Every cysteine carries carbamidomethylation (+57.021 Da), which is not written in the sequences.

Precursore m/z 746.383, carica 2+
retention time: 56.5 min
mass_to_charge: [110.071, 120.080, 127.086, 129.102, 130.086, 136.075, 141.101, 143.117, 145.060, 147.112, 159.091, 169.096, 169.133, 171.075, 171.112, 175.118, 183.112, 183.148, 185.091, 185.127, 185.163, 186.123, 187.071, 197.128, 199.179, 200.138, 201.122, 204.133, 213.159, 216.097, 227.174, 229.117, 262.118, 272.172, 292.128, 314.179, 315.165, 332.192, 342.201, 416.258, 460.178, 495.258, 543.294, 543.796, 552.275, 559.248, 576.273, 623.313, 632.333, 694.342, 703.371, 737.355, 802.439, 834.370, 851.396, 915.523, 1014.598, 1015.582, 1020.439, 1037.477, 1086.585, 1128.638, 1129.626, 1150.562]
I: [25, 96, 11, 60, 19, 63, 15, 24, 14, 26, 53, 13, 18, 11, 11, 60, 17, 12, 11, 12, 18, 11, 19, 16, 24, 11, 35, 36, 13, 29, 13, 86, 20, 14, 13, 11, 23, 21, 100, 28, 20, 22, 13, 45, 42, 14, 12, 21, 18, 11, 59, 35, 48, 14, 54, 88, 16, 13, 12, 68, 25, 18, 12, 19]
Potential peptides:
  IDLLWNNAGYQGK: 0.99
Molecular formula: C68H102N18O20
Calculated mass: 1490.7518 Da
Bonds covered: 11 of 12
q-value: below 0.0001
Source protein: Uncharacterized protein (PTTT1_LOCUS44471, A0A8J9XBA4)
Residues: 110-122
Species: Phaeodactylum tricornutum
Precursor neutral mass: 1490.751 Da
Stretches of unproven order: I1-D2
Ions assigned:
129.10 y1-H2O
130.09 y1-NH3
136.08 Imm-Y
147.11 y1
159.09 Imm-W
186.12 y2-H2O
199.18 internal LL-CO
201.12 a2
204.13 y2
227.17 internal LL
229.12 b2
292.13 internal YQ
314.18 y3-H2O
315.17 y3-NH3
332.19 y3
342.20 b3
495.26 y4
552.28 y5
623.31 y6
737.36 y7
834.37 y8-NH3
851.40 y8
1037.48 y9
1150.56 y10
Another precursor seems to contribute: SGAFNVLVATDVAAR (2+), giving b2 145.06, y1 175.12, b3 216.10, y4 416.26, b6 576.27, y6 632.33, y7 703.37, y8 802.44, y9 915.52, y11 1128.64

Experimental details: The sample derives from Phaeodactylum tricornutum. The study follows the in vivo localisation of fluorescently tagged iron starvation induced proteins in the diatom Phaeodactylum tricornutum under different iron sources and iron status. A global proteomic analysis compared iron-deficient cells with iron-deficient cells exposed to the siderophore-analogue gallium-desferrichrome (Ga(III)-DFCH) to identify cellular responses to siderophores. Experimental condition: material: cells. Peptides were produced with trypsin as the protease. Instrument = Q Exactive Plus.